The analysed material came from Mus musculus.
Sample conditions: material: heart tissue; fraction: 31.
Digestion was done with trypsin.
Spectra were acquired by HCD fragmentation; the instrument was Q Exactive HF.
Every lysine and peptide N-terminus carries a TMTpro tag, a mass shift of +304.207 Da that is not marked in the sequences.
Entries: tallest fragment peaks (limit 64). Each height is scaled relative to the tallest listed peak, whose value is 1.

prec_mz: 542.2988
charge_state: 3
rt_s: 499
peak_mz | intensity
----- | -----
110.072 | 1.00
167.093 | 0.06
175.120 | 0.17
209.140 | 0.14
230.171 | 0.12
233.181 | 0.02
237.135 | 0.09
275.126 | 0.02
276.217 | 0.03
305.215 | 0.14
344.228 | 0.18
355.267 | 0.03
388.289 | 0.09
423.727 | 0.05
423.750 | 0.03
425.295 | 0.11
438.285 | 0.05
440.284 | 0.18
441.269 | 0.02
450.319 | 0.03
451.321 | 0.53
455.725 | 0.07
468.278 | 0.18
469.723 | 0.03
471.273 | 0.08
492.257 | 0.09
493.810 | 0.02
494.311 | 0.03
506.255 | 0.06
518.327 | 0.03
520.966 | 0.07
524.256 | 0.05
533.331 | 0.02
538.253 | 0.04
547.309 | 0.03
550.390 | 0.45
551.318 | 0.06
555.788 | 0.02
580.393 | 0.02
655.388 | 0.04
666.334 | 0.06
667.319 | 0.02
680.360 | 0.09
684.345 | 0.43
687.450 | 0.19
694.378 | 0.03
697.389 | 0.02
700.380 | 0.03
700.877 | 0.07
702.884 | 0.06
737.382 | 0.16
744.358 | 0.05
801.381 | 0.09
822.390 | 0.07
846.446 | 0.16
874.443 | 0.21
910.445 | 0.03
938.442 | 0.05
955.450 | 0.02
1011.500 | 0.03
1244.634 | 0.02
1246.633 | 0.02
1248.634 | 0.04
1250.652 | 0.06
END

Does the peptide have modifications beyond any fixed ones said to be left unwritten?
Yes. What should be reported: oxidation on M2.

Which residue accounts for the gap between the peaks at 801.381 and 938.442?
Peak-to-peak difference 137.061; matches histidine (H), residue mass 137.059.

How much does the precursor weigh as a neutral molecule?
1623.875 Da, obtained as 3 × (m/z − 1.00728).

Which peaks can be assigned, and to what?
110.07 is H immonium | 209.14 is HV-CO internal | 237.14 is HV internal | 275.13 is HH internal | 305.22 is cleaved tag | 344.23 is y3++ | 440.28 is a1 | 441.27 is y5++ | 451.32 is y1 | 468.28 is b1 | 469.72 is b5++ | 520.97 is precursor-CH4SO+++ | 538.25 is b6++ | 550.39 is y2 | 551.32 is b2-CH4SO | 680.36 is b3-CH4SO | 687.45 is y3 | 737.38 is b4-CH4SO | 744.36 is b3 | 801.38 is b4 | 874.44 is b5-CH4SO | 910.45 is a5 | 938.44 is b5 | 1011.50 is b6-CH4SO

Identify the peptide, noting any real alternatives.
YM[Oxidation]EGHHVK [very high, 99%]

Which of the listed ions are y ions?
y1, y2, y3 and y5.

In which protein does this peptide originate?
Mitochondrial import inner membrane translocase subunit TIM50 (Timm50, Q9D880), residues 225 to 232.

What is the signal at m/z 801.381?
That peak, m/z 801.381, is b4: the first 4 residues (YMEG), charge 1+.